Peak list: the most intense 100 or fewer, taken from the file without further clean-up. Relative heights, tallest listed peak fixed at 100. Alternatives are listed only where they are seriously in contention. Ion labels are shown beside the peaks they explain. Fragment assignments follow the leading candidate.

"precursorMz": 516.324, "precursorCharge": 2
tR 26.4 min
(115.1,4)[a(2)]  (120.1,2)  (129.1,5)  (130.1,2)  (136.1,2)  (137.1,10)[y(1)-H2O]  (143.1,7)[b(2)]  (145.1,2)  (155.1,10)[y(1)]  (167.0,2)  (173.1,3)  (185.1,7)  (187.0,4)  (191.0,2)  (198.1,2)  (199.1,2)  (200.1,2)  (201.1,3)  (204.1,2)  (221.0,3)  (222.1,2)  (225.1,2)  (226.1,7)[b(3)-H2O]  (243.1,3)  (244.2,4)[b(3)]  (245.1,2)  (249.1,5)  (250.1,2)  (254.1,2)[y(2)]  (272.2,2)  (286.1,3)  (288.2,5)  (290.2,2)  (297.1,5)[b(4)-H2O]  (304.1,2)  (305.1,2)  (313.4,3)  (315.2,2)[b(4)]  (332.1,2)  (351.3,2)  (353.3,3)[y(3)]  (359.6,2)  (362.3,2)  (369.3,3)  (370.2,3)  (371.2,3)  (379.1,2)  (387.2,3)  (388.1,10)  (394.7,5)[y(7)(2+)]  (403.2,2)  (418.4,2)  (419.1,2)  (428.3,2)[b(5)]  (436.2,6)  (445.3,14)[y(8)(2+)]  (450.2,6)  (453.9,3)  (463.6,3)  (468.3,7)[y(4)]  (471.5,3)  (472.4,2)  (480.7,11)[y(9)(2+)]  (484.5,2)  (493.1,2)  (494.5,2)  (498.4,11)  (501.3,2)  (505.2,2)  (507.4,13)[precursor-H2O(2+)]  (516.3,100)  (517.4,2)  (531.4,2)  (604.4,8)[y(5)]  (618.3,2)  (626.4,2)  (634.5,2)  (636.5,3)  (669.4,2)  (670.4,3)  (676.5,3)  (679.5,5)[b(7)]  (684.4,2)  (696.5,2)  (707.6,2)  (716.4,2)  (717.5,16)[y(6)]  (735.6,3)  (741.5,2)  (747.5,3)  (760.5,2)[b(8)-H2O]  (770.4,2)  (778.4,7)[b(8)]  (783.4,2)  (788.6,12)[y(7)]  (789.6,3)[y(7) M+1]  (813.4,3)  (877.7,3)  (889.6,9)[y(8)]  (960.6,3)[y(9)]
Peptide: AATALK(+8.01)DVVK(+8.01)
Estimated probability: 99%
Other candidates: none in contention
Modified residues: a heavy SILAC label on K6 and a heavy SILAC label on K10
Chemical formula: C33[13C]12H82N8[15N]4O14
Calculated monoisotopic mass: 1030.6357 Da
From protein: Protein disulfide-isomerase A6 (PDIA6, Q15084)
Location: 68-77
Taxon: Homo sapiens
Measured neutral mass: 1030.633 Da

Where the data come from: The biological source of the sample is Homo sapiens. Sample details: strain: HEK293 Flp-In T-REx; material: whole cell lysate; medium: SILAC DMEM high glucose with 10% dialyzed FBS; time: 72 h after siRNA transfection; silac mix: TRABD siRNA versus non-targeting siRNA. The digest was prepared with trypsin. Peptides were fragmented with HCD and the spectra were recorded on Orbitrap Ascend. Fragments were measured at unit resolution, so match them within 0.5 m/z.